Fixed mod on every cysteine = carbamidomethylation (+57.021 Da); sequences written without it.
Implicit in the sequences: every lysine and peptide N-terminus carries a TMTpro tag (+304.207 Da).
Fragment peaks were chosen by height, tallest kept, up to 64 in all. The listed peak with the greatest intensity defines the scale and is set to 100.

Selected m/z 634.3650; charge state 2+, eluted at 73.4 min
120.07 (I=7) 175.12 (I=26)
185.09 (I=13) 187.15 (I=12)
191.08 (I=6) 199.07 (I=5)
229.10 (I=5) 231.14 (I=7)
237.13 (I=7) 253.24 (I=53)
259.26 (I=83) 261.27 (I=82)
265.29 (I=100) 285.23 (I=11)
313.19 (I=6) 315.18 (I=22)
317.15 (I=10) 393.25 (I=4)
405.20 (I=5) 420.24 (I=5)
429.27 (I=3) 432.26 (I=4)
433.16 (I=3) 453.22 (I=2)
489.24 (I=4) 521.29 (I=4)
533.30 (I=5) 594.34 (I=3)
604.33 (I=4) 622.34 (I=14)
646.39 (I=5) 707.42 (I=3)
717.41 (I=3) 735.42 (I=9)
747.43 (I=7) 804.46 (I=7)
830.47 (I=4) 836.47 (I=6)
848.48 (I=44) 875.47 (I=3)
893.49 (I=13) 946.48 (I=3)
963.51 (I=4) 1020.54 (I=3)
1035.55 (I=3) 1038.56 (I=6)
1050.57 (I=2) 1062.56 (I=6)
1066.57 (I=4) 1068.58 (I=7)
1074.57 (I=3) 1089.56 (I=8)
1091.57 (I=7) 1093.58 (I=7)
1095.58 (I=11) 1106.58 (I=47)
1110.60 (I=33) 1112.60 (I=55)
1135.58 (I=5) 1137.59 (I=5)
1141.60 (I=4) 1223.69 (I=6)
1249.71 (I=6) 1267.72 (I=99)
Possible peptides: {"DTTLTGLSR": "99%"}
Elemental formula: C47[13C]7H95N13[15N]2O19 | Calculated mass: 1266.7104 Da | From protein: Trifunctional enzyme subunit alpha, mitochondrial (Hadha, G3GXQ3) | Protein's organism: Cricetulus griseus | Stretches of unproven order: L7-S8
Assignments:
mz,ion
175.12,y1+
315.18,y6-NH3++
420.24,b1+
432.26,y4+
521.29,b2+
533.30,y5+
594.34,a3+
604.33,b3-H2O+
622.34,b3+
646.39,y6+
707.42,a4+
717.41,b4-H2O+
735.42,b4+
747.43,y7+
830.47,y8-H2O+
836.47,b5+
848.48,y8+
875.47,b6-H2O+
893.49,b6+
1267.72,prec+

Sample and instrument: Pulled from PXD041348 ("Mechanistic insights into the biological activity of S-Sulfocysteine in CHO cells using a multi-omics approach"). Organism: Cricetulus griseus. Experimental condition: run type: fraction series; strain: CHO-K1 GS; material: cells; extract: tryptic peptides, high pH reversed-phase fraction; fraction: fraction 2. Proteins were proteolysed with trypsin. The mass spectrometer used for acquisition was timsTOF Pro.